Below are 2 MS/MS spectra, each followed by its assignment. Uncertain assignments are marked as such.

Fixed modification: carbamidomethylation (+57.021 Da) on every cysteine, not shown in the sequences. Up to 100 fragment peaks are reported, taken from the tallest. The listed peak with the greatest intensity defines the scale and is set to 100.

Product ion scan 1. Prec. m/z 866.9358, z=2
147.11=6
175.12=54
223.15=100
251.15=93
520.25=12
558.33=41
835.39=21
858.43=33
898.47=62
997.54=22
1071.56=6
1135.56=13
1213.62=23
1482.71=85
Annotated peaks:
| m/z | ion |
|---|---|
| 175.12 | y1 |
| 558.33 | y6 |
| 898.47 | y10 |
| 997.54 | y11 |
| 1213.62 | y13 |
| 1482.71 | y16 |
| 251.15 | b2 |
| 520.25 | b5 |
| 835.39 | b8 |
| 223.15 | a2 |
Proposed peptide: HIGPDTDVPAGDIGVGGR
Match confidence: possible
Close rivals: HLGPDTDVPAGDIGVGGR (possible)

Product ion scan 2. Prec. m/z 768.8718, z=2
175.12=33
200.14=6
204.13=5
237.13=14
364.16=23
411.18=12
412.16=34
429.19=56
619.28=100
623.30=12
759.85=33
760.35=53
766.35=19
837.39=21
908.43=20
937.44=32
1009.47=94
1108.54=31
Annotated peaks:
| m/z | ion |
|---|---|
| 204.13 | y2 |
| 364.16 | y3 |
| 619.28 | y6 |
| 766.35 | y7 |
| 837.39 | y8 |
| 908.43 | y9 |
| 1009.47 | y10 |
| 1108.54 | y11 |
| 623.30 | y12(2+) |
| 429.19 | b3 |
| 411.18 | b3-H2O |
| 412.16 | b3-NH3 |
| 759.85 | p-H2O(2+) |
| 760.35 | p-NH3(2+) |
| 237.13 | int. HV |
Proposed peptide: QYHVTAAFPSACGK
Match confidence: probable
PTMs: only the fixed ones
Explained intensity: 88%
Backbone bonds with an ion: 9 of 13

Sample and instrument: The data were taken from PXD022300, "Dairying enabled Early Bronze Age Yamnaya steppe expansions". Ancient dental calculus from individuals of the western Eurasian steppe, from the Eneolithic to the Late Bronze Age, was analysed by shotgun palaeoproteomics. The aim was to detect dietary milk proteins and their animal source, and to test whether dairying began at the start of the Early Bronze Age. Each run is one individual's calculus extract. Conditions of this sample: organism: Homo sapiens; material: dental calculus (ancient). The proteins underwent trypsin digestion. Source instrument: Q Exactive HF.